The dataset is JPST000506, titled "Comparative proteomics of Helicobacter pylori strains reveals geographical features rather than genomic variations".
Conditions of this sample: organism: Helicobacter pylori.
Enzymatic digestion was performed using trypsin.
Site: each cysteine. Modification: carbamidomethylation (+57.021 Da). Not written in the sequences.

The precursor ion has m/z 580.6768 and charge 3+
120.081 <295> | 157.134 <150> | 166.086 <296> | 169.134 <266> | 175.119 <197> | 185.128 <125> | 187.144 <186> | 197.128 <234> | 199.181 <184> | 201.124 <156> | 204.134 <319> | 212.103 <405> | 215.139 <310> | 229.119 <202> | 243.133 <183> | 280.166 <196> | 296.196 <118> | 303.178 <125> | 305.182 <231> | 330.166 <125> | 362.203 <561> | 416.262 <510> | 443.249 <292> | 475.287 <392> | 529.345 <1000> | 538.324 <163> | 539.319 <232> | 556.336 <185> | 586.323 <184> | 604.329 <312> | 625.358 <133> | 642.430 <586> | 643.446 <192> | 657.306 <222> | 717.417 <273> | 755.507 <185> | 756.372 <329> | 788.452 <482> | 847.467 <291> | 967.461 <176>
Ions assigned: none made
Leading candidate: unassigned
Neutral mass: 1739.009 Da